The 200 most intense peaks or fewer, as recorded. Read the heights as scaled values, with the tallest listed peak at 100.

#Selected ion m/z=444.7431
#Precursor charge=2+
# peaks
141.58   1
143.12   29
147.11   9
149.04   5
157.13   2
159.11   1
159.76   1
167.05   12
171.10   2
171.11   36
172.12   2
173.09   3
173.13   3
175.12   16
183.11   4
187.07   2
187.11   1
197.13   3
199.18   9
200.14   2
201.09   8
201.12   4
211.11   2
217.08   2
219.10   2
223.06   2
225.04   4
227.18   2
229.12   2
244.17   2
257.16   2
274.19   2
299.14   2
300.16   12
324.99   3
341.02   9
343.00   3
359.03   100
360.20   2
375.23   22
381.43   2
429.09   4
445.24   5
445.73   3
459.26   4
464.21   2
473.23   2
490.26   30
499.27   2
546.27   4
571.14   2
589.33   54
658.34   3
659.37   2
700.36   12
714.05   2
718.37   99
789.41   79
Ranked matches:
* VAEVDTVR (99%)
Matched intensity: 66%
Bonds covered: 7 of 7
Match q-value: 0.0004
Source protein: Plectin (PLEC, Q15149)
Species: Homo sapiens
Observed mass: 887.472 Da
Residues the ladder does not order: none
Fragment annotation: a2 (143.12), b2 (171.11), b2 isotope (172.12), internal AE-CO (173.09), internal TV-CO (173.13), y1 (175.12), internal TV-H2O (183.11), internal AE (201.09), internal TV (201.12), internal EV-H2O (211.11), internal DT (217.08), internal EV (229.12), y2-NH3 (257.16), y2 (274.19), b3 (300.16), y3 (375.23), y4-NH3 (473.23), y4 (490.26), y5 (589.33), y6-H2O (700.36), y6 (718.37), y7 (789.41)

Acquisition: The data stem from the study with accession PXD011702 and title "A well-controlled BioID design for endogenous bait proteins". The sample was obtained from Homo sapiens. Experimental condition: strain: HCT116; material: cells; treatment: doxorubicin and biotin; dose: doxorubicin 1 µM; biotin 50 µM; time: 24 h; medium: McCoy's 5A with dialyzed FBS; extract: streptavidin enrichment of biotinylated proteins. Digest: trypsin. The mass spectrometer was Q Exactive. Charge deconvolution was applied to those fragments whose charge was readable.